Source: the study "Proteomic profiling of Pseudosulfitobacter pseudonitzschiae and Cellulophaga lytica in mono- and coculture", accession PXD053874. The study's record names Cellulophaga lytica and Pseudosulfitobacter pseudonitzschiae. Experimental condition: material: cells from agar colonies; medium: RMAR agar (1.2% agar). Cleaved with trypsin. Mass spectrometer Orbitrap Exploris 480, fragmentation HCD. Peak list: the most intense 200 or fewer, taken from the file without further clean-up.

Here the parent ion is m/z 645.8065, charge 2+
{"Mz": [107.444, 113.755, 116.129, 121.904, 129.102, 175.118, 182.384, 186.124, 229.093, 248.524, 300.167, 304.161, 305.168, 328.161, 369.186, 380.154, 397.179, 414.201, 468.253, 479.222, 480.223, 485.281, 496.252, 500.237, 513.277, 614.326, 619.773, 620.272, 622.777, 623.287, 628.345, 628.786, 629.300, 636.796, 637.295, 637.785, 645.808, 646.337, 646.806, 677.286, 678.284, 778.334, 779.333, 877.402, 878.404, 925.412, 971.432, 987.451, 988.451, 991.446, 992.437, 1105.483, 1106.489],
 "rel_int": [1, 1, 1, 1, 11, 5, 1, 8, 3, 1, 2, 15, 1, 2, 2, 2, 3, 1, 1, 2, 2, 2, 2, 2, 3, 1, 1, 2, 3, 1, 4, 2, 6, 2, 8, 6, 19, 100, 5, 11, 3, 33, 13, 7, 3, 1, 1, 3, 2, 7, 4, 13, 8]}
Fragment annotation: y1 (175.118), y2 (304.161), y6 (677.286), y7 (778.334), y8 (877.402), y9 (991.446), y10 (1105.483), b2 (186.124), b3 (300.167), b5 (513.277), b6 (614.326), b10 (987.451), b4-NH3 (397.179), b5-NH3 (496.252), a5 (485.281), precursor-H2O++ (636.796), precursor-NH3++ (637.295), precursor++ (645.808), int. NN (229.093), int. NNV (328.161), y2 isotope (305.168), y6 isotope (678.284), y7 isotope (779.333), y8 isotope (878.404), b10 isotope (988.451), y10 isotope (1106.489)
Best hit: GKNNVTGSNDER
Conf.: very high, 99%
Modifications: none
Share of listed intensity explained: 52%
Bonds covered: 7 of 11
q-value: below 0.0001
From protein: ATP-dependent zinc metalloprotease FtsH (ftsH, F0RAL5)
Residues: 305-316
Protein's organism: Cellulophaga lytica
Observed mass: 1289.598 Da
Residues the ladder does not order: G1-K2, G7-D10